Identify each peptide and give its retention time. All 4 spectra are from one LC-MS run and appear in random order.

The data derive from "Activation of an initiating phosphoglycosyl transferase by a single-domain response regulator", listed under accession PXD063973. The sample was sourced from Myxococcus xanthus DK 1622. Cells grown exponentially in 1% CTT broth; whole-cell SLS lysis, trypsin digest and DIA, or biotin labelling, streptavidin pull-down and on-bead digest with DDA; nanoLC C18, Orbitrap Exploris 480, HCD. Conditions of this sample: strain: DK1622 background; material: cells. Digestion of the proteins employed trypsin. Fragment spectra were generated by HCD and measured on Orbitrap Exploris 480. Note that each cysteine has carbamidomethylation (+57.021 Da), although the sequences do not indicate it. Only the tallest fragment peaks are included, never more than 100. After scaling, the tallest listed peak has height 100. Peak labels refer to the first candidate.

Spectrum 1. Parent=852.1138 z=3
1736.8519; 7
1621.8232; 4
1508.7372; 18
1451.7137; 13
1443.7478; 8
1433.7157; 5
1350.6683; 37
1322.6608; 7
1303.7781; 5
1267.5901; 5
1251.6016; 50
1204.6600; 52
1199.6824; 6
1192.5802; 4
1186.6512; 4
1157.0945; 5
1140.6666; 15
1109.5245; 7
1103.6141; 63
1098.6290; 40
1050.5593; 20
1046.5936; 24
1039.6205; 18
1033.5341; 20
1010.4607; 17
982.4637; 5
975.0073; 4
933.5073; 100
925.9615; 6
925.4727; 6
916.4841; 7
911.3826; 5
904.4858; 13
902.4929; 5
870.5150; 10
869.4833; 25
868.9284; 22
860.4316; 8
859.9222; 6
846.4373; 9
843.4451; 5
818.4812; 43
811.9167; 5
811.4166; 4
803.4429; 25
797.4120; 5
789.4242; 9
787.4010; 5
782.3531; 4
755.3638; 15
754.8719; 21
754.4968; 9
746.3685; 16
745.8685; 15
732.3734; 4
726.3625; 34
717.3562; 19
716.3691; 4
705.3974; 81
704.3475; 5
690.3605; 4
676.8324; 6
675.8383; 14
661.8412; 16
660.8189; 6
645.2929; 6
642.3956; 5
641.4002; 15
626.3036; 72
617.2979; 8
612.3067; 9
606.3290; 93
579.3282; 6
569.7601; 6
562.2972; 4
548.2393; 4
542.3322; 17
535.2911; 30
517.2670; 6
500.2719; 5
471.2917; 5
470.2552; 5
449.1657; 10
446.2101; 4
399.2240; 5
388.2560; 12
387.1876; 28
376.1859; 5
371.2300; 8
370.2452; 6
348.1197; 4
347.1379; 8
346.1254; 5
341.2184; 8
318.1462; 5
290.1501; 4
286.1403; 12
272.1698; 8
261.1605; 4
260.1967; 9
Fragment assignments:
* 260.1967 = y(2) +IK
* 388.2560 = y(3) +Q
* 535.2911 = y(4) +M[Oxidation]
* 606.3290 = y(5) +A
* 705.3974 = y(6) +V
* 818.4812 = y(7) +L
* 933.5073 = y(8) +D
* 1046.5936 = y(9) +L
* 1103.6141 = y(10) +G
* 1204.6600 = y(11) +T
* 1157.0945 = y(20)^2
* 341.2184 = b(3) +LQV
* 803.4429 = b(7)
* 904.4858 = b(8) +T
* 1033.5341 = b(9) +E
* 517.2670 = b(9)^2
* 1251.6016 = b(10) +W[Dioxidation]
* 626.3036 = b(10)^2
* 1350.6683 = b(11) +V
* 675.8383 = b(11)^2
* 1451.7137 = b(12) +T
* 726.3625 = b(12)^2
* 1508.7372 = b(13) +G
* 754.8719 = b(13)^2
* 1621.8232 = b(14) +L
* 811.4166 = b(14)^2
* 1736.8519 = b(15) +D
* 868.9284 = b(15)^2
* 925.4727 = b(16)^2 +L
* 975.0073 = b(17)^2 +V
* 370.2452 = y(3)-H2O
* 371.2300 = y(3)-NH3
* 471.2917 = y(4)-CH4SO
* 542.3322 = y(5)-CH4SO
* 641.4002 = y(6)-CH4SO
* 916.4841 = y(8)-NH3
* 1039.6205 = y(10)-CH4SO
* 1140.6666 = y(11)-CH4SO
* 1186.6512 = y(11)-H2O
* 617.2979 = b(10)-H2O^2
* 1433.7157 = b(12)-H2O
* 717.3562 = b(12)-H2O^2
* 745.8685 = b(13)-H2O^2
* 859.9222 = b(15)-H2O^2
* 846.4373 = precursor-NH3^3
* 286.1403 = internal-GLD
* 290.1501 = internal-W[Dioxidation]V-CO
* 318.1462 = internal-W[Dioxidation]V
* 347.1379 = internal-AM[Oxidation]Q
* 348.1197 = internal-EW[Dioxidation]
* 387.1876 = internal-TGLD
* 399.2240 = internal-GLDL
* 446.2101 = internal-VAM[Oxidation]Q
* 449.1657 = internal-TEW[Dioxidation]
* 548.2393 = internal-VTEW[Dioxidation]
* 645.2929 = internal-PVTEW[Dioxidation]
* 746.3685 = b(13)-H2O^2 M+1
* 811.9167 = b(14)^2 M+1
* 860.4316 = b(15)-H2O^2 M+1
Sequences that fit:
1. LQVEHPVTEW[Dioxidation]VTGLDLVAM[Oxidation]QIK - strong
Elution time: 36.1 minutes

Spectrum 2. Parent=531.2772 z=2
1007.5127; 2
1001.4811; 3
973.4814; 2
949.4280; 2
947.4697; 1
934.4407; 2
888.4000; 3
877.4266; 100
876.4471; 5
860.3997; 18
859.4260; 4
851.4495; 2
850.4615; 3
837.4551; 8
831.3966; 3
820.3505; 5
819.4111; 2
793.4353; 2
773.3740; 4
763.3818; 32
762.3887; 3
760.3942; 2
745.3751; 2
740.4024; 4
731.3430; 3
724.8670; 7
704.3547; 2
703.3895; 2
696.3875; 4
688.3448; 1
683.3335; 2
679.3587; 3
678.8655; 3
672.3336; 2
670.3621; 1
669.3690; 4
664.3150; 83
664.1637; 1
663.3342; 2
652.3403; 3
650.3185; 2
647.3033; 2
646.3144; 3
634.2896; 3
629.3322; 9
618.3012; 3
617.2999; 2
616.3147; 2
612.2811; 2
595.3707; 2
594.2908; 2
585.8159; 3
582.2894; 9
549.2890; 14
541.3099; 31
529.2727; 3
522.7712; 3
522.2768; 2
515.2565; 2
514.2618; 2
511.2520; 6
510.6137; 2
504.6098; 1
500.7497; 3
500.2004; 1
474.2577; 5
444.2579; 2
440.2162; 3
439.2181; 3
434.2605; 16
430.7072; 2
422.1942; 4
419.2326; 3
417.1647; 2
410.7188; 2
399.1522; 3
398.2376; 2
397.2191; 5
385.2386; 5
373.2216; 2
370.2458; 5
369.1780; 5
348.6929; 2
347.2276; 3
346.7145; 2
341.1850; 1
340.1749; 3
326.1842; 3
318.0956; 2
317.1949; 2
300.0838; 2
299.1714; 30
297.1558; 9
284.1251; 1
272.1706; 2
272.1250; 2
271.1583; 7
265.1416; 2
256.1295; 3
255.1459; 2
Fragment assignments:
* 347.2276 = y(3) +VTK
* 434.2605 = y(4) +S
* 549.2890 = y(5) +D
* 664.3150 = y(6) +N[Deamidated]
* 763.3818 = y(7) +V
* 877.4266 = y(8) +N
* 439.2181 = y(8)^2
* 299.1714 = b(3) +AIN
* 398.2376 = b(4) +V
* 745.3751 = y(7)-H2O
* 859.4260 = y(8)-H2O
* 860.3997 = y(8)-NH3
* 430.7072 = y(8)-NH3^2
* 973.4814 = y(9)-NH3
* 370.2458 = a(4)
* 522.2768 = precursor-H2O^2
* 522.7712 = precursor-NH3^2
* 300.0838 = internal-N[Deamidated]DS-H2O
* 318.0956 = internal-N[Deamidated]DS
* 417.1647 = internal-VN[Deamidated]DS
Sequences that fit:
1. AINVN[Deamidated]DSVTK - very strong
Elution time: 13.9 minutes

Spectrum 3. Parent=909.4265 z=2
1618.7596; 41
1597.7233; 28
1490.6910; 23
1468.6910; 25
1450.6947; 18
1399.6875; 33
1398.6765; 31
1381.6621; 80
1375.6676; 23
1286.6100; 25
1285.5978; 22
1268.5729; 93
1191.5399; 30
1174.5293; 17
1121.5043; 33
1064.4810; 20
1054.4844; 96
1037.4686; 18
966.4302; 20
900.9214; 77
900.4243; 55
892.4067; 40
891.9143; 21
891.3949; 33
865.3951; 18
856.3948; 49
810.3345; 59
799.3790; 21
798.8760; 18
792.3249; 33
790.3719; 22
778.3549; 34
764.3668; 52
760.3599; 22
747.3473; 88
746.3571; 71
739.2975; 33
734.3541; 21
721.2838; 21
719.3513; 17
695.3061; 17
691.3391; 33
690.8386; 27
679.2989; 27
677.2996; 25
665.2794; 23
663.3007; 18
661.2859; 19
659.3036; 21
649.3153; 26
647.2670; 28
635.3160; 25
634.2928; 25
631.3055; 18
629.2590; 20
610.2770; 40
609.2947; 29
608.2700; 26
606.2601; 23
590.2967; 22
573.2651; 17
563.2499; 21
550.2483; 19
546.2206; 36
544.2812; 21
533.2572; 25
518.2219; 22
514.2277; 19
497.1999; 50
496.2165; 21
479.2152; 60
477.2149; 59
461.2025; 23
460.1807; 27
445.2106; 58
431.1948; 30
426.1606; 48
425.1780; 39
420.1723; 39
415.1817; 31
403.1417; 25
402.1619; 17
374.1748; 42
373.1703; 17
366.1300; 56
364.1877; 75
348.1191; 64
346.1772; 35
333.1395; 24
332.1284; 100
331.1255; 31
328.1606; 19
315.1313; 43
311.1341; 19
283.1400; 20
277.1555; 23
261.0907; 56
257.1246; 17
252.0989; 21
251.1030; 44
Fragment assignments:
* 333.1395 = y(3) +ENA
* 420.1723 = y(4) +S
* 533.2572 = y(5) +L
* 900.4243 = y(8) +YGF
* 1054.4844 = y(10) +PG
* 1191.5399 = y(11) +H
* 1375.6676 = y(13) +AI
* 1490.6910 = y(14) +D
* 1618.7596 = y(16) +GA
* 257.1246 = b(3) +QAG
* 328.1606 = b(4) +A
* 514.2277 = b(6) +DA
* 764.3668 = b(8) +IH
* 1285.5978 = b(13)
* 1398.6765 = b(14) +L
* 315.1313 = y(3)-H2O
* 402.1619 = y(4)-H2O
* 403.1417 = y(4)-NH3
* 663.3007 = y(6)-NH3
* 1037.4686 = y(10)-NH3
* 1174.5293 = y(11)-NH3
* 1286.6100 = y(12)-H2O
* 311.1341 = b(4)-NH3
* 425.1780 = b(5)-H2O
* 426.1606 = b(5)-NH3
* 496.2165 = b(6)-H2O
* 497.1999 = b(6)-NH3
* 609.2947 = b(7)-H2O
* 610.2770 = b(7)-NH3
* 746.3571 = b(8)-H2O
* 747.3473 = b(8)-NH3
* 1064.4810 = b(11)-NH3
* 1121.5043 = b(12)-NH3
* 1268.5729 = b(13)-NH3
* 634.2928 = b(13)-H2O^2
* 1381.6621 = b(14)-NH3
* 690.8386 = b(14)-H2O^2
* 691.3391 = b(14)-NH3^2
* 1468.6910 = b(15)-NH3
* 734.3541 = b(15)-H2O^2
* 1597.7233 = b(16)-NH3
* 798.8760 = b(16)-H2O^2
* 799.3790 = b(16)-NH3^2
* 856.3948 = b(17)-NH3^2
* 900.9214 = precursor-NH3^2
* 331.1255 = internal-SEN
* 635.3160 = internal-PGYGFL
* 1399.6875 = b(14) M+1
Sequences that fit:
1. QAGADAIHPGYGFLSENA - very strong
Elution time: 26.6 minutes

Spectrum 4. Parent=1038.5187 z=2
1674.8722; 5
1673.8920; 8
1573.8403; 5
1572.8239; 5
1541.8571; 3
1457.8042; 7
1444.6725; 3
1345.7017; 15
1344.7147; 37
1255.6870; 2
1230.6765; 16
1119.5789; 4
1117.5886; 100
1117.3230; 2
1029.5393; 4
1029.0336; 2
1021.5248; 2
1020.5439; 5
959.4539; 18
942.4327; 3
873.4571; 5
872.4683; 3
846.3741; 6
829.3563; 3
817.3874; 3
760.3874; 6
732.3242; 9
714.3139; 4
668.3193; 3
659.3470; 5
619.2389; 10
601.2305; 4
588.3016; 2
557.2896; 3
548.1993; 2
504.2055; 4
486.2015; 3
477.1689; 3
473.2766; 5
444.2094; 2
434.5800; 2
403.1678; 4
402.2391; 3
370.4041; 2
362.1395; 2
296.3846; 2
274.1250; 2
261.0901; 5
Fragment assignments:
* 402.2391 = y(4)
* 473.2766 = y(5) +A
* 588.3016 = y(6) +D
* 659.3470 = y(7) +A
* 760.3874 = y(8) +T
* 873.4571 = y(9) +L
* 1020.5439 = y(10) +F
* 1117.5886 = y(11) +P
* 1230.6765 = y(12) +L
* 1344.7147 = y(13) +N
* 1457.8042 = y(14) +I
* 1572.8239 = y(15) +D
* 1673.8920 = y(16) +T
* 274.1250 = b(3) +AAM
* 403.1678 = b(4) +E
* 504.2055 = b(5) +T
* 619.2389 = b(6) +D
* 732.3242 = b(7) +I
* 846.3741 = b(8) +N
* 959.4539 = b(9) +L
* 486.2015 = b(5)-H2O
* 601.2305 = b(6)-H2O
* 714.3139 = b(7)-H2O
* 942.4327 = b(9)-NH3
* 261.0901 = internal-ME
* 362.1395 = internal-MET
* 444.2094 = internal-TDIN
* 477.1689 = internal-METD
* 1573.8403 = y(15) M+1
Sequences that fit:
1. AAMETDINLPFLTADATGPK - very strong
Elution time: 35.8 minutes